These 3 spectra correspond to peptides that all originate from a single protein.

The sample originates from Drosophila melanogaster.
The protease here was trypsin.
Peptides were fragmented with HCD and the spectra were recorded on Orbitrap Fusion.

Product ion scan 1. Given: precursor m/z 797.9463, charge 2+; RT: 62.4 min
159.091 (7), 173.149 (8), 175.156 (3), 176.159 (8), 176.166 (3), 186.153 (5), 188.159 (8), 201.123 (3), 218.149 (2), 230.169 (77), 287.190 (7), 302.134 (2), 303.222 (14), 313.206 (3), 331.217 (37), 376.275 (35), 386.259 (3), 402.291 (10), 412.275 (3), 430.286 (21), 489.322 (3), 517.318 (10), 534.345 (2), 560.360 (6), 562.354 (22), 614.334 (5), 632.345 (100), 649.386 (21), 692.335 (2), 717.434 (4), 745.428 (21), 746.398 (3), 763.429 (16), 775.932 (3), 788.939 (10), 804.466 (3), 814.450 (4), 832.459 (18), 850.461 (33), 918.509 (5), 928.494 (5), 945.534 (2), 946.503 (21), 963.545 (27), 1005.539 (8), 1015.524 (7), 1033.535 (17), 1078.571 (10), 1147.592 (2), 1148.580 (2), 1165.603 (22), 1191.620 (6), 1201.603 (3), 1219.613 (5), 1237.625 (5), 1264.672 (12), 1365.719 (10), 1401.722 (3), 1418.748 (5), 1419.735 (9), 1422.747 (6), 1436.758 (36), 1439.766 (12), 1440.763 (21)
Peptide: [+229.1629]-TVSDISNSWK[+229.1629], high, 99%
Peak assignments:
* 632.345 = b4
* 230.169 = cleaved tag
* 331.217 = b1
* 376.275 = y1
* 850.461 = y5
* 963.545 = y6
* 562.354 = y2
* 1165.603 = y8
* 745.428 = b5
* 946.503 = b7
* 649.386 = y3
* 430.286 = b2
* 832.459 = b6
* 1033.535 = b8
* 763.429 = y4
* 303.222 = a1
* 1264.672 = y9
* 517.318 = b3
* 402.291 = a2
* 788.939 = p-H2O++
* 1078.571 = y7
* 1005.539 = a8
* 159.091 = W immonium
* 1015.524 = b8-H2O
* 1191.620 = a9
* 918.509 = a7
* 1219.613 = b9
* 614.334 = b4-H2O
* 928.494 = b7-H2O
* 717.434 = a5
* 814.450 = b6-H2O
* 1201.603 = b9-H2O
* 412.275 = b2-H2O
* 746.398 = y4-NH3
* 804.466 = a6
* 489.322 = a3
* 201.123 = int(IS)
* 1147.592 = y8-H2O
* 302.134 = int(VSD)
* 1148.580 = y8-NH3
* 945.534 = y6-H2O

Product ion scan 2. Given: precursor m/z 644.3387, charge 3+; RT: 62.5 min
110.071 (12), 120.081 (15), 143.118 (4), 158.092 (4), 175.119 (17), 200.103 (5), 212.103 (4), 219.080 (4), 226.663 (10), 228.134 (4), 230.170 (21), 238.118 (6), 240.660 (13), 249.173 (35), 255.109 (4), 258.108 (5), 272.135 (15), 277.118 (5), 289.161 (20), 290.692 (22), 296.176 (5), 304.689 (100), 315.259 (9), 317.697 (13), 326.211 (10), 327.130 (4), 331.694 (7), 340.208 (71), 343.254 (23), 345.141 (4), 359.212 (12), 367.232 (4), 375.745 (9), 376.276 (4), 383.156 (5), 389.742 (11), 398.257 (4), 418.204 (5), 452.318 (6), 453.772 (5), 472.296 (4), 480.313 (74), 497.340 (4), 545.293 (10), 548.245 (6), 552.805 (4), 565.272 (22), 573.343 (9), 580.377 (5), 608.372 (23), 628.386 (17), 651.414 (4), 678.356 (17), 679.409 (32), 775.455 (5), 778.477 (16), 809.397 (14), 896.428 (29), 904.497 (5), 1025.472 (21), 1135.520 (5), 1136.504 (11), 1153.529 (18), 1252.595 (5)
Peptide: [+229.1629]-IHQAVQESMIFENR, high, 99%
Peak assignments:
* 304.689 = b3++
* 480.313 = b2
* 340.208 = b4++
* 679.409 = b4
* 896.428 = y7
* 608.372 = b3
* 343.254 = b1
* 565.272 = y4
* 1025.472 = y8
* 230.170 = cleaved tag
* 289.161 = y2
* 1153.529 = y9
* 175.119 = y1
* 678.356 = y5
* 778.477 = b5
* 120.081 = F immonium
* 272.135 = y2-NH3
* 809.397 = y6
* 240.660 = b2++
* 110.071 = H immonium
* 1136.504 = y9-NH3
* 389.742 = b5++
* 315.259 = a1
* 331.694 = b4-NH3++
* 452.318 = a2
* 548.245 = y4-NH3
* 277.118 = int(FE)
* 258.108 = int(QE)
* 1252.595 = y10
* 418.204 = y3
* 580.377 = a3
* 453.772 = b6++
* 1135.520 = y9-H2O
* 200.103 = int(QA)
* 296.176 = b3-NH3++
* 651.414 = a4
* 327.130 = int(QES-H2O)
* 158.092 = y1-NH3
* 219.080 = int(SM)
* 552.805 = b8-H2O++
* 228.134 = int(VQ)
* 345.141 = int(QES)

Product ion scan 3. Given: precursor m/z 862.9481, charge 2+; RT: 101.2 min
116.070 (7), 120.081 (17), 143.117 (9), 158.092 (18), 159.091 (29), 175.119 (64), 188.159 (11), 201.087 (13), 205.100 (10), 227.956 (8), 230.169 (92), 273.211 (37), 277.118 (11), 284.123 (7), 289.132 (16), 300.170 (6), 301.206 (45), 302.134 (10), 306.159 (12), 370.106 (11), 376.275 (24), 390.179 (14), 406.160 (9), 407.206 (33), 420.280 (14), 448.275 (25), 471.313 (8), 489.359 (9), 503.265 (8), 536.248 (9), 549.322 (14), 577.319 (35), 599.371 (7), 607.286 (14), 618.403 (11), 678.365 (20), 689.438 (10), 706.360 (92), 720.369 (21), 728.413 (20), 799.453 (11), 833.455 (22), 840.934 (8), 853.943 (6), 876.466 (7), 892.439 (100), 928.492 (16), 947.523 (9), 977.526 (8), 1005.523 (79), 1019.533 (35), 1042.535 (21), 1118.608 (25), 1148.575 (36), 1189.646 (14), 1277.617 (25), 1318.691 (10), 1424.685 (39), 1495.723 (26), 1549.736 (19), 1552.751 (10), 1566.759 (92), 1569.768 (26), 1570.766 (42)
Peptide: [+229.1629]-AFEEWLLAETMR, high, 99%
Peak assignments:
* 892.439 = b5
* 230.169 = cleaved tag
* 706.360 = b4
* 1005.523 = b6
* 175.119 = y1
* 301.206 = b1
* 1424.685 = y11
* 273.211 = a1
* 1148.575 = y9
* 577.319 = b3
* 1019.533 = y8
* 407.206 = y3
* 159.091 = W immonium
* 1118.608 = b7
* 1277.617 = y10
* 448.275 = b2
* 833.455 = y7
* 720.369 = y6
* 678.365 = a4
* 158.092 = y1-NH3
* 120.081 = F immonium
* 289.132 = y2-NH3
* 607.286 = y5
* 549.322 = a3
* 390.179 = y3-NH3
* 420.280 = a2
* 1189.646 = b8
* 201.087 = int(AE)
* 306.159 = y2
* 277.118 = int(FE)
* 1318.691 = b9
* 302.134 = int(AET)
* 536.248 = y4
* 406.160 = int(FEE)
* 977.526 = a6
* 284.123 = int(AET-H2O)
* 853.943 = p-H2O++
* 300.170 = int(WL)

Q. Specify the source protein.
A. Alpha-actinin, sarcomeric (Actn, P18091).

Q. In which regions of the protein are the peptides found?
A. TVSDISNSWK (392-401), AFEEWLLAETMR (409-420), IHQAVQESMIFENR (723-736).

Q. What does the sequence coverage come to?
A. 4%, that is 36 of 924 residues.